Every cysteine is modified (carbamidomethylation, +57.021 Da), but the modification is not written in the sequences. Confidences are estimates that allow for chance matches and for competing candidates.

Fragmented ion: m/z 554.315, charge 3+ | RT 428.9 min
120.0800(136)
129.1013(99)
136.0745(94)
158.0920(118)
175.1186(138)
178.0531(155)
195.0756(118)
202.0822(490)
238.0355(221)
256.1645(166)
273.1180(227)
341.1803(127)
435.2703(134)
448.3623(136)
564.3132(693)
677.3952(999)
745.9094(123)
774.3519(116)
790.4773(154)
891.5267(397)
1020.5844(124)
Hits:
- SNAIAAIETLIEFIR - 0.99
Modifications: none
Molecular formula: C75H125N19O23
Theoretical neutral mass: 1659.9196 Da
Share of listed intensity explained: 74%
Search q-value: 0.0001
Measured neutral mass: 1659.923 Da
Order not fixed by the main ion series: S1-N2, I4-E8, F13-I14
Labelled peaks:
120.0800(136) <F immonium>
129.1013(99) <?>
136.0745(94) <?>
158.0920(118) <y1-NH3>
175.1186(138) <y1>
178.0531(155) <?>
195.0756(118) <?>
202.0822(490) <b2>
238.0355(221) <?>
256.1645(166) <int. AIA>
273.1180(227) <b3>
341.1803(127) <?>
435.2703(134) <y3>
448.3623(136) <?>
564.3132(693) <y4>
677.3952(999) <y5>
745.9094(123) <?>
774.3519(116) <?>
790.4773(154) <y6>
891.5267(397) <y7>
1020.5844(124) <?>

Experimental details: Species of origin: Trichoplax sp. H2. Recorded for this sample: material: whole animals. Enzyme: trypsin. Acquisition: HCD on Q Exactive.